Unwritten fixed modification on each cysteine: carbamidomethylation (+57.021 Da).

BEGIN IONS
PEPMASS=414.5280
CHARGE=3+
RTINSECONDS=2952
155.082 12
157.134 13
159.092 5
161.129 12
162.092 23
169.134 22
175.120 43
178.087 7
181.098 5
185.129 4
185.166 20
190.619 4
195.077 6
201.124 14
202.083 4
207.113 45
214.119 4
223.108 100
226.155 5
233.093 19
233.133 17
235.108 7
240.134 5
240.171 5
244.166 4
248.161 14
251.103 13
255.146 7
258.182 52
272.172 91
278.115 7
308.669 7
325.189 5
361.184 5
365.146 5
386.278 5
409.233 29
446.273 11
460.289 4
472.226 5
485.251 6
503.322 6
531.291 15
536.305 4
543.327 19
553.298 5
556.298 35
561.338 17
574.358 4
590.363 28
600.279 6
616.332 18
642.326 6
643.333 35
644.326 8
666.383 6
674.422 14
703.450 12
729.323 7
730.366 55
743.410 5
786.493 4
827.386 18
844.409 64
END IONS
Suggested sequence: FSYNSSFHPR
Confidence: firm
Could also be: -
Monoisotopic mass: 1240.5625 Da
Matched intensity: 54%
Bonds covered: 8 of 9
Protein: P-type sodium-transporting ATPase4 (THAPSDRAFT_34487, B8C1L0)
Location: 867-876
Order not shown by the fragments: F1-S2
What each peak is:
ion	m/z
y1+	175.120
y2+	272.172
y3+	409.233
y4+	556.298
y5+	643.333
y6+	730.366
y7+	844.409
b2+	235.108
y2-NH3+	255.146
y7-NH3+	827.386
a2+	207.113
internal NS	202.083
internal SY-CO	223.108
internal SY-H2O	233.093
internal SY	251.103
internal YN	278.115
internal SYN	365.146

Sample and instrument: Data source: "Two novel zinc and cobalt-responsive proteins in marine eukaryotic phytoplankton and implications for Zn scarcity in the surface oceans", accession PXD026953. Digestion was done with trypsin. Spectra were acquired on Q Exactive.